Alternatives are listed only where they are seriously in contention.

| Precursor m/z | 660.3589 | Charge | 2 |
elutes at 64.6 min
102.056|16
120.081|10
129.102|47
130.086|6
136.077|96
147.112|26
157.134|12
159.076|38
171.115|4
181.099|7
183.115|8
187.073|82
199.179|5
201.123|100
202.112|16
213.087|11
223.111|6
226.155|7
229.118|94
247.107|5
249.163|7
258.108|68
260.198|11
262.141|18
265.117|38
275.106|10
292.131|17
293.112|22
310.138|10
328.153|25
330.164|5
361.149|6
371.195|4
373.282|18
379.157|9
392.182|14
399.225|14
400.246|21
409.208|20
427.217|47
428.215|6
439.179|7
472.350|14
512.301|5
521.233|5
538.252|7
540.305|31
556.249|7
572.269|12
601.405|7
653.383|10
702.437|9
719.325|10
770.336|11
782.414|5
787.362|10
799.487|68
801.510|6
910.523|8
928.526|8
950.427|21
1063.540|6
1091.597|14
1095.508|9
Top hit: VEYEPTEVILK
ID confidence: 0.99
Modifications: none; Error: +0.9 ppm; Intensity explained: 61%; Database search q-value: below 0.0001; Organism: Streptococcus pneumoniae; Observed mass: 1318.703 Da
Ion assignments:
mz,ion
147.112,y1
260.198,y2
373.282,y3
472.350,y4
702.437,y6
799.487,y7
400.246,y7(2+)
928.526,y8
1091.597,y9
229.118,b2
392.182,b3
521.233,b4
719.325,b6
129.102,y1-H2O
130.086,y1-NH3
910.523,y8-H2O
201.123,a2
265.117,internal-EY-CO
293.112,internal-EY
310.138,internal-EPT-H2O
328.153,internal-EPT
330.164,internal-TEV
427.217,internal-PTEV
540.305,internal-PTEVI
653.383,internal-PTEVIL
102.056,imm E
136.077,imm Y
Further peaks fit a co-eluting peptide: DAALYQSYFDK (2+), giving b2 187.073, b3 258.108, y2 262.141, b4 371.195, y3 409.208, y4 572.269, y6 787.362, y7 950.427

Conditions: Species listed for the study: Streptococcus pneumoniae TIGR4 and Streptococcus pneumoniae D39. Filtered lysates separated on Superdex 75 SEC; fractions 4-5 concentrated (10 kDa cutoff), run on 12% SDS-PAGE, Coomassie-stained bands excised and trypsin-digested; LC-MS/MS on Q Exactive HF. Sample details: strain: TIGR4; genotype: wild type; material: cell lysate; extract: size-exclusion fractions 4-5, >10 kDa, SDS-PAGE band. The proteins were cleaved with trypsin. Acquisition was done on Q Exactive HF.